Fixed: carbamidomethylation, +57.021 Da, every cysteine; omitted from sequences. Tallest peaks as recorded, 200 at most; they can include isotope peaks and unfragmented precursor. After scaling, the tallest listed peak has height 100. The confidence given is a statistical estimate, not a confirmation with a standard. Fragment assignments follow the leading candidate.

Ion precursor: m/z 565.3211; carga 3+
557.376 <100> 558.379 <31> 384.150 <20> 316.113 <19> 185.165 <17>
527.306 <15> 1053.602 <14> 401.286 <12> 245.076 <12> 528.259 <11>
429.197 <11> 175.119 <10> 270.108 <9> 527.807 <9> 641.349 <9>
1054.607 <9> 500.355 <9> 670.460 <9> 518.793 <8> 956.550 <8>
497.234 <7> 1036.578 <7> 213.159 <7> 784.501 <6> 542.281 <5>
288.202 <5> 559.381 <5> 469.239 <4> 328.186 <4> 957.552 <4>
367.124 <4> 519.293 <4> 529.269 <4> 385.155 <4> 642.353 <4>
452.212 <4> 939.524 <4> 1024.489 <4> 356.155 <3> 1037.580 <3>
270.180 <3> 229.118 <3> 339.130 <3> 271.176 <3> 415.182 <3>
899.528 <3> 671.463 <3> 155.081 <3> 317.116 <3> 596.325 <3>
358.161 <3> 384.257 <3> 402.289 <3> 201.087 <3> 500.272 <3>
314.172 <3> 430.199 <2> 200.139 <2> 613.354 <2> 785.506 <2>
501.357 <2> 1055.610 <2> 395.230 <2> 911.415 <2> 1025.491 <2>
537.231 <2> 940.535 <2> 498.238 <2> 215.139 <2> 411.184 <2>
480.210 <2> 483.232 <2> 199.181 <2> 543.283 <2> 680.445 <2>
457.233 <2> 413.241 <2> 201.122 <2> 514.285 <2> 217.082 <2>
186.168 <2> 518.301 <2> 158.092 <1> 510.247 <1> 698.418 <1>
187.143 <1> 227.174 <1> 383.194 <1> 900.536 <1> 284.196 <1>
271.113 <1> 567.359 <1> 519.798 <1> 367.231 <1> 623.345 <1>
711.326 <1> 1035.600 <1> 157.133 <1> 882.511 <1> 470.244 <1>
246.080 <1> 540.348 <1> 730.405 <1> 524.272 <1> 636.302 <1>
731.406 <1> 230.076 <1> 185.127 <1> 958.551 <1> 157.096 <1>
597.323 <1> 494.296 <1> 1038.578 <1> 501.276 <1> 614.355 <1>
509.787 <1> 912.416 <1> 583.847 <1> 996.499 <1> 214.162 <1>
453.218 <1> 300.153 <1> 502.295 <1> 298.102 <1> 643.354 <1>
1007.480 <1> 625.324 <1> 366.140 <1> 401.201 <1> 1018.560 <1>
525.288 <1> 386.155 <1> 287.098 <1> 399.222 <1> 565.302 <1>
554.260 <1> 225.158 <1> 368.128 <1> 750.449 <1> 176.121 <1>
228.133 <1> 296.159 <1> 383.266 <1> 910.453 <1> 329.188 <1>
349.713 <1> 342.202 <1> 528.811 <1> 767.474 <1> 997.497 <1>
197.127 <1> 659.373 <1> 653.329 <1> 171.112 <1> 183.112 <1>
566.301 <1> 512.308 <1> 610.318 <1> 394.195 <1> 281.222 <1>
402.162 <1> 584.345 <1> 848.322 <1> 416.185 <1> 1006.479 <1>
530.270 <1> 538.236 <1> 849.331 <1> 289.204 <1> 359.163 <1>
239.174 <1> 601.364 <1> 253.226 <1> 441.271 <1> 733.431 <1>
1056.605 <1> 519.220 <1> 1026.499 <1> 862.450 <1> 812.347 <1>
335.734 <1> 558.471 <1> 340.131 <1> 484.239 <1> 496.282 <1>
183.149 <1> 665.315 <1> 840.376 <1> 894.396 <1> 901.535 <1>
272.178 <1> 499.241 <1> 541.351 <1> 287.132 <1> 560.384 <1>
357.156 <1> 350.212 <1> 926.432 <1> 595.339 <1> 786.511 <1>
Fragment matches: int. PG (155.08) | int. GV (157.10) | int. AL-CO (157.13) | y1-NH3 (158.09) | int. IG (171.11) | y1 (175.12) | y1 M+1 (176.12) | int. AL (185.13) | a2 (185.17) | a2 M+1 (186.17) | int. LL-CO (199.18) | int. NI-CO (200.14) | int. EA (201.09) | int. LD-CO (201.12) | b2 (213.16) | b2 M+1 (214.16) | int. DE-CO (217.08) | int. LL (227.17) | int. NI (228.13) | int. LD (229.12) | int. DN (230.08) | int. DE (245.08) | int. DE M+1 (246.08) | int. PGD (270.11) | int. IGV (270.18) | int. PGD M+1 (271.11) | y2-NH3 (271.18) | y2-NH3 M+1 (272.18) | int. GDN (287.10) | y2 (288.20) | y2 M+1 (289.20) | int. EAL-H2O (296.16) | int. DEA-H2O (298.10) | int. EAL (314.17) | int. DEA (316.11) | int. DEA M+1 (317.12) | b3 (328.19) | b3 M+1 (329.19) | y6^2 (335.73) | int. LDE (358.16) | int. LDE M+1 (359.16) | int. LPGD (383.19) | int. IGVL (383.27) | int. PGDN (384.15) | y3-NH3 (384.26) | int. PGDN M+1 (385.16) | int. PGDN M+2 (386.16) | y3 (401.29) | y3 M+1 (402.29) | int. LDEA (429.20) | int. LDEA M+1 (430.20) | b4 (457.23) | int. PGDNI (497.23) | int. PGDNI M+1 (498.24) | int. PGDNI M+2 (499.24) | y4 (500.36) | y4 M+1 (501.36) | y10-H2O^2 (518.30) | y10-NH3^2 (518.79) | y10-NH3^2 M+1 (519.29) | y10-NH3^2 M+2 (519.80) | y10^2 (527.31) | y10^2 M+1 (527.81) | y5-NH3 (540.35) | y5-NH3 M+1 (541.35) | int. PGDNIG (554.26) | y5 (557.38) | y5 M+1 (558.38) | y5 M+2 (559.38) | y5 M+3 (560.38) | y11^2 (583.85) | y11^2 M+1 (584.35) | a6 (613.35) | a6 M+1 (614.36) | b6-H2O (623.35) | b6 (641.35) | b6 M+1 (642.35) | b6 M+2 (643.35) | y6 (670.46) | y6 M+1 (671.46) | y7-NH3 (767.47) | y7 (784.50) | y7 M+1 (785.51) | y7 M+2 (786.51) | y8 (899.53) | y8 M+1 (900.54) | y8 M+2 (901.54) | b9 (910.45) | y9-NH3 (939.52) | y9-NH3 M+1 (940.54) | y9 (956.55) | y9 M+1 (957.55) | y9 M+2 (958.55) | a10 (996.50) | a10 M+1 (997.50) | b10-H2O (1006.48) | b10 (1024.49) | b10 M+1 (1025.49) | b10 M+2 (1026.50) | y10-H2O (1035.60) | y10-NH3 (1036.58) | y10-NH3 M+1 (1037.58) | y10-NH3 M+2 (1038.58) | y10 (1053.60) | y10 M+1 (1054.61) | y10 M+2 (1055.61) | y10 M+3 (1056.61)
Best match: VLDEALPGDNIGVLLR
Conf.: very high
Mods: none
Precursor error: +0.3 ppm
Explained intensity: 80%
Protein's organism: Aquifex aeolicus
Observed mass: 1692.941 Da

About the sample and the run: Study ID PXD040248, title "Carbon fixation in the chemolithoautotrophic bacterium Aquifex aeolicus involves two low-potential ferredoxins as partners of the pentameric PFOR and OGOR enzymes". Derived from Aquifex aeolicus. Experimental condition: strain: VF5; material: cells; medium: SME mineral medium with thiosulfate under H2/CO2; time: late exponential phase; extract: total protein extract (5% SDS), S-Trap digestion. Proteolysis: trypsin. Tandem mass spectra were obtained on Q Exactive by means of HCD fragmentation.